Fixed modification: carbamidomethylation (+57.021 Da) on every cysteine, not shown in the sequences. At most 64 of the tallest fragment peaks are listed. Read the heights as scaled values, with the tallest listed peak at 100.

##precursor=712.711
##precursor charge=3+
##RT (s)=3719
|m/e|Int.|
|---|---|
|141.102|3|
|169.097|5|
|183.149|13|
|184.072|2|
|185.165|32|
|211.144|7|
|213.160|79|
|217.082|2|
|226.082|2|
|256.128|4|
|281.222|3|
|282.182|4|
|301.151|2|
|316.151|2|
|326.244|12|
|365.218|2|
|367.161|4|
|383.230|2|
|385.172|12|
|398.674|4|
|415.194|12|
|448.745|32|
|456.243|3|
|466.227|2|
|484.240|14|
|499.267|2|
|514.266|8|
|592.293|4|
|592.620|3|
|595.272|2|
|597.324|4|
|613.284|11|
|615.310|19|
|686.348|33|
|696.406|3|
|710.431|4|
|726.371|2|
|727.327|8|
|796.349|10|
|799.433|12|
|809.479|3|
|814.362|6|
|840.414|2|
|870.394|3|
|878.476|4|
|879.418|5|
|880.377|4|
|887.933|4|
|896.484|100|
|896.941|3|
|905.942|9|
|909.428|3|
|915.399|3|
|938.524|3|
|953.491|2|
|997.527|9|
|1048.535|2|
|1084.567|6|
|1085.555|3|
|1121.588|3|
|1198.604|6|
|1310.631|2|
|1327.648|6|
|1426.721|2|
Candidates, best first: {"VLIPASEVENSTPLATVNN[Ammonia-loss]GK": "possible", "VLIPASEVENSTPLATVN[Ammonia-loss]NGK": "unlikely"}
These differ only in where the modification sits.
Explained peaks for the leading candidate: [(301.151, "y(3)"), (415.194, "y(4)"), (514.266, "y(5)"), (615.310, "y(6)"), (686.348, "y(7)"), (799.433, "y(8)"), (896.484, "y(9)"), (448.745, "y(9)(2+)"), (997.527, "y(10)"), (499.267, "y(10)(2+)"), (1084.567, "y(11)"), (1198.604, "y(12)"), (1327.648, "y(13)"), (1426.721, "y(14)"), (905.942, "y(18)(2+)"), (213.160, "b(2)"), (326.244, "b(3)"), (809.479, "b(8)"), (938.524, "b(9)"), (878.476, "y(9)-H2O"), (1310.631, "y(13)-NH3"), (896.941, "y(18)-H2O(2+)"), (953.491, "y(19)-H2O(2+)"), (1121.588, "b(11)-H2O"), (185.165, "a(2)"), (141.102, "PA-CO internal"), (169.097, "PA internal"), (183.149, "IP-CO internal"), (211.144, "IP internal"), (217.082, "SE internal"), (256.128, "PAS internal"), (282.182, "IPA internal"), (316.151, "SEV internal"), (383.230, "TPLA internal"), (385.172, "PASE internal"), (484.240, "PASEV internal"), (613.284, "PASEVE internal")]

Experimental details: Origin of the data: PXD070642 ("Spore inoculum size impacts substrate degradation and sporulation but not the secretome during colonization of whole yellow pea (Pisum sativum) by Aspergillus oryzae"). The study's record names Lathyrus oleraceus and Aspergillus oryzae RIB40. Sample details: material: aqueous extract of colonized pea; time: 7 days; medium: whole yellow pea (solid-state fermentation). enzyme=trypsin. The peptides were measured on Orbitrap Exploris 480.